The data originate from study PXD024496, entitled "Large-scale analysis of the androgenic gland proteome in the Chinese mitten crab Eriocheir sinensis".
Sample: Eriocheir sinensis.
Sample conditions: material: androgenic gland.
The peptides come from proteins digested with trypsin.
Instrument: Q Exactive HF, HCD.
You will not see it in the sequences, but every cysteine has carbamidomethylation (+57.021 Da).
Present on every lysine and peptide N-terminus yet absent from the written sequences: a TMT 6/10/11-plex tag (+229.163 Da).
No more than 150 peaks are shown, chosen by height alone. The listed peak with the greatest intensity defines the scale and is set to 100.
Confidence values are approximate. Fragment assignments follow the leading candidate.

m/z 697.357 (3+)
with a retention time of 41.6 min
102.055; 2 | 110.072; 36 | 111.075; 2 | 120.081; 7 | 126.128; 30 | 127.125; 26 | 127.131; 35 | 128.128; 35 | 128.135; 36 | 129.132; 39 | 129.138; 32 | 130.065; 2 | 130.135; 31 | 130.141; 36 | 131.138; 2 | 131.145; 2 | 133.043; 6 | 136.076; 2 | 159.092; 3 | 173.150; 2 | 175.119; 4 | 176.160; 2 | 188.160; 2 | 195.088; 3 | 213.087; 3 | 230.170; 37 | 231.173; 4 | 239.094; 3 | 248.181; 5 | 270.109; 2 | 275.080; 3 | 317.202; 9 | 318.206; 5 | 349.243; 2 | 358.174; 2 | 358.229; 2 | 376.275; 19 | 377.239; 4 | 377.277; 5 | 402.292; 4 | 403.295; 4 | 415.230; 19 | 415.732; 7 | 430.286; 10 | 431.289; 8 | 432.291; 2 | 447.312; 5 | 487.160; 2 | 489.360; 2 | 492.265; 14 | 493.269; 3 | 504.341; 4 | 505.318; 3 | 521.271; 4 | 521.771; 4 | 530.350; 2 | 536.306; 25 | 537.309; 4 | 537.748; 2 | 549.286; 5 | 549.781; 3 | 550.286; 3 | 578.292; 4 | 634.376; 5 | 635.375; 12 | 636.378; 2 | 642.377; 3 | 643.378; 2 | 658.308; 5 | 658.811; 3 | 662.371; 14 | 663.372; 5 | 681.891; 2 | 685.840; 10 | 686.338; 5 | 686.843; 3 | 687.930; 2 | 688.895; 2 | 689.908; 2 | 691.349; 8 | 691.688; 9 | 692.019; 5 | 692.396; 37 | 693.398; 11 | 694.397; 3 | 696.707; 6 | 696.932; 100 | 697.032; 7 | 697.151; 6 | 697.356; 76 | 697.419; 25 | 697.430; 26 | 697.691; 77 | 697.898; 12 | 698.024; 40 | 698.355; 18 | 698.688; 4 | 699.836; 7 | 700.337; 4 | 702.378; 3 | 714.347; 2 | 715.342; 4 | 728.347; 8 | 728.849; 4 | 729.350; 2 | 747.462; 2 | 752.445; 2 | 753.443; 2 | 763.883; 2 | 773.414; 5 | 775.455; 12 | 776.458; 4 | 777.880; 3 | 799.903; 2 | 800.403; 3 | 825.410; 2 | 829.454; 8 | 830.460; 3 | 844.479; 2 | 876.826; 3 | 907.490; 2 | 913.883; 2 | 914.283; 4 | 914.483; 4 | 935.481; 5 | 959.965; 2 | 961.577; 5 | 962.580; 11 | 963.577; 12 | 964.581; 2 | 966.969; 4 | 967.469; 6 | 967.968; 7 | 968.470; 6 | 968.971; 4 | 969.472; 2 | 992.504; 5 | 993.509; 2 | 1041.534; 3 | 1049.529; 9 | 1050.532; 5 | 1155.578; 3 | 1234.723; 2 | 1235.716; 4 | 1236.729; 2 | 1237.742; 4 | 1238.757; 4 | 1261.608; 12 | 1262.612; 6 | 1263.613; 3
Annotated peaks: y1 376.275; y2 536.306; y3 635.375; y4 692.396; y5 829.454; y5^2 415.230; y7 1041.534; y7^2 521.271; y8^2 549.781; y9 1155.578; y9^2 578.292; y10^2 658.308; y13^2 799.903; b1 377.239; b2 492.265; b3 549.286; b4 662.371; b5 775.455; b6 935.481; b7 992.504; b8 1049.529; b10 1261.608; b11^2 699.836; b12^2 728.347; b13^2 777.880; a1 349.243; a4 634.376; a5 747.462; a6 907.490; parent-H2O^3 691.349; parent^3 697.356; internal-HG 195.088; internal-PD 213.087; internal-GPD 270.109; internal-CGG 275.080; H immonium 110.072; F immonium 120.081; C(cam) immonium 133.043; intact tag 230.170; reporter ion 126.128; reporter ion 127.125; reporter ion 127.131; reporter ion 128.128; reporter ion 128.135; reporter ion 129.132; reporter ion 129.138; reporter ion 130.135; reporter ion 130.141; reporter ion 131.138; reporter ion 131.145; H immonium isotope 111.075; intact tag isotope 231.173; y1 isotope 377.277; y5^2 isotope 415.732; b2 isotope 493.269; y7^2 isotope 521.771; y2 isotope 537.309; y8^2 isotope 550.286; y3 isotope 636.378; y10^2 isotope 658.811; b4 isotope 663.372; parent-H2O^3 isotope 691.688; parent-H2O^3 2nd isotope 692.019; y4 isotope 693.398; y4 2nd isotope 694.397; parent^3 isotope 697.691; parent^3 2nd isotope 698.024; parent^3 3rd isotope 698.355; b11^2 isotope 700.337; b12^2 isotope 728.849; b12^2 2nd isotope 729.350; b5 isotope 776.458; y13^2 isotope 800.403; y5 isotope 830.460; b7 isotope 993.509; b8 isotope 1050.532; b10 isotope 1262.612; b10 2nd isotope 1263.613
Top candidate: FN(deam)GLLCGGPDHGVCK - very high
Molecular formula: C85[13C]8H146N22[15N]2O26S2
Monoisotopic mass: 2089.0491 Da
Share of listed intensity explained: 70%
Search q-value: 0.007
Observed mass: 2089.049 Da
Order not fixed by the main ion series: P9-D10